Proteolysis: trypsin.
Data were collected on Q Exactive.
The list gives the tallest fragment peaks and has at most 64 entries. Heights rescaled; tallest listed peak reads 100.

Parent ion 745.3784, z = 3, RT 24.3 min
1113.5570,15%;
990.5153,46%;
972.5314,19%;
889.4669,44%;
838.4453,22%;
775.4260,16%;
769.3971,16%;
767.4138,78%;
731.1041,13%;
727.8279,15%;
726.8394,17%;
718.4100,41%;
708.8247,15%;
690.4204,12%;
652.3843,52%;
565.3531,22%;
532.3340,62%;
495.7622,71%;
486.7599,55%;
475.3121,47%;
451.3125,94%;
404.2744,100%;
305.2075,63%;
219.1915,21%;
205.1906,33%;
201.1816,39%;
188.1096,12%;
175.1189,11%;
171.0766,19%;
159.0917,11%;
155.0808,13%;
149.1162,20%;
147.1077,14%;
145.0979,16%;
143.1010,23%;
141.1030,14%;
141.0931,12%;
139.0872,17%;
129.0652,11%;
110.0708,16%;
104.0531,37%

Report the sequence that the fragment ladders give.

From precursor m/z 745.3784 and charge 3+, the neutral mass comes to 2233.113 Da.

The y series is read from the C-terminus and starts from water plus a proton (19.018):
y1 451.3125: +432.2947 = K(+304.21)
y2 565.3531: +114.0406 = N
y3 652.3843: +87.0312 = S
y4 767.4138: +115.0295 = D
y5 838.4453: +71.0315 = A
y? 1113.5570: +275.1117 = a gap that could be F + Q, or M(+15.99) + Q
End of the y ladder to MH+: 1120.56 = an unread stretch

b ions in order from the N-terminus, measured from a proton (1.007):
b1 404.2744: +403.2671 = V with the terminal +304.21
b2 475.3121: +71.0377 = A
b3 532.3340: +57.0219 = G
b4 718.4100: +186.0760 = W
b5 775.4260: +57.0160 = G
b6 889.4669: +114.0409 = N
b7 990.5153: +101.0484 = T

Given the precursor mass, the b ion at 990.5153 and the y ion at 1113.5570 break bonds that are 131.06 apart: M

What the steps support is (itraq8)-VAGWGNTM{275.1117}ADSNK(itraq8); they leave the rest open.

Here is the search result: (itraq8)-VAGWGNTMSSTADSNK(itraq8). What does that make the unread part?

SST weighs 275.112, for the gap of 275.1117.
The peptide's calculated mass is 2233.126 Da.

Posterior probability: 0.99
Explained peaks: 451.31 = y1, 565.35 = y2, 652.38 = y3, 767.41 = y4, 838.45 = y5, 1113.56 = y8, 404.27 = b1, 475.31 = b2, 532.33 = b3, 718.41 = b4, 775.43 = b5, 889.47 = b6, 990.52 = b7, 129.07 = internal-AG, 104.05 = immonium M, 159.09 = immonium W, 305.21 = whole tag